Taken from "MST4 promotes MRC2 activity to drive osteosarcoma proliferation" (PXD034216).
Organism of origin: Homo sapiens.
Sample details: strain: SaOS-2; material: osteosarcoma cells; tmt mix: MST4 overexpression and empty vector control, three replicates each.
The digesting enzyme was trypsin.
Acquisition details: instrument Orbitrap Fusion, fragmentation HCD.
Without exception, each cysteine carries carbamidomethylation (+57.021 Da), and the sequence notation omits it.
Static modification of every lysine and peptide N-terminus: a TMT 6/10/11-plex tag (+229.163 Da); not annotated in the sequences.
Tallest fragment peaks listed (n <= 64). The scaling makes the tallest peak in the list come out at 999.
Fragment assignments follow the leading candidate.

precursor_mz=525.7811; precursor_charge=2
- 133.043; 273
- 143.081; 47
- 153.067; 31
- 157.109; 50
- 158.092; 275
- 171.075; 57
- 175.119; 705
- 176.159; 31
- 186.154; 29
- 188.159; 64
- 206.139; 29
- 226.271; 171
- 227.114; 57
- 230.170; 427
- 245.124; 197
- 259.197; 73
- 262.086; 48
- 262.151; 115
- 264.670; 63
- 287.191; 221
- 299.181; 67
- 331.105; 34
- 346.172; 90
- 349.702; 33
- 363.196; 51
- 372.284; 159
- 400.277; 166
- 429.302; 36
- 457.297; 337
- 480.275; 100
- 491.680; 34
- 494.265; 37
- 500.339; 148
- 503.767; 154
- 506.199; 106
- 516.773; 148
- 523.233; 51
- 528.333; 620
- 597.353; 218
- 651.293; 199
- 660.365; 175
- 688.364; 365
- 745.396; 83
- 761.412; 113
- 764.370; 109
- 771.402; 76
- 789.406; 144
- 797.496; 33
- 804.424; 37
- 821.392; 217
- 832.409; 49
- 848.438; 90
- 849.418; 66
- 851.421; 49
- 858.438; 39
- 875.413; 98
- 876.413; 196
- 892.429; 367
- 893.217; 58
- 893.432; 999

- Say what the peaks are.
  175.119 y1 +R; 262.151 y2 +S; 363.196 y3 +T; 523.233 y4 +C; 651.293 y6 +GA; 764.370 y7 +L; 287.191 b1 +G; 400.277 b2 +L; 457.297 b3 +G; 528.333 b4 +A; 688.364 b5 +C; 789.406 b6 +T; 157.109 y1-18; 158.092 y1-17; 245.124 y2-17; 346.172 y3-17; 506.199 y4-17; 771.402 b6-18; 858.438 b7-18; 259.197 a1; 372.284 a2; 429.302 a3; 500.339 a4; 660.365 a5; 761.412 a6; 516.773 precursor-18^2; 262.086 internal CT; 133.043 imm(C(cam)); 230.170 tag ion

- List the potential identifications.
  GLGACTSR
Match confidence: 99%

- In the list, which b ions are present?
  b1, b2, b3, b4, b5 and b6.